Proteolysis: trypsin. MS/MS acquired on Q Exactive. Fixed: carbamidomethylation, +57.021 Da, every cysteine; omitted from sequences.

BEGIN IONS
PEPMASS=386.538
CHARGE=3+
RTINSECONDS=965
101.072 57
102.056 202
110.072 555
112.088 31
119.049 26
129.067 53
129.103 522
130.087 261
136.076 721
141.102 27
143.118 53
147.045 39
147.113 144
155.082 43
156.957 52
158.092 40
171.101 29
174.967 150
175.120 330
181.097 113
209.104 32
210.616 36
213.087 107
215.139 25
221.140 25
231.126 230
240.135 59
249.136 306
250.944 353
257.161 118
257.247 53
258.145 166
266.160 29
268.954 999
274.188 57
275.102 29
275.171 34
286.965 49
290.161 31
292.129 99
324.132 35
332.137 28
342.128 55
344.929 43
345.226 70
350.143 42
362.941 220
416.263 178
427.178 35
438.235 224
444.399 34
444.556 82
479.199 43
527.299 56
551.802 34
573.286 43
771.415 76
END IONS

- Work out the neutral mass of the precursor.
  (m/z − 1.00728) × 3 = 1156.592 Da.

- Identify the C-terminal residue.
  K, that is, lysine.

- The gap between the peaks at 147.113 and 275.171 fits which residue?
  gap=128.058; residue=glutamine (Q); residue mass=128.059

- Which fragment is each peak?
  y1	147.113
y2	275.171
y3	438.235
b2	266.160
y1-H2O	129.103
y1-NH3	130.087
y2-H2O	257.161
y2-NH3	258.145
b2-NH3	249.136
int(PDE)	342.128
int(HPD)	350.143
immonium Q	101.072
immonium E	102.056
immonium H	110.072
immonium Y	136.076

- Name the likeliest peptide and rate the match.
  #1 KHPDEIYQK [95%]

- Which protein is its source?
  DNA alkylation repair enzyme (HMPREF9195_00766, A0AA87TFF6, Treponema medium), residues 113 to 121.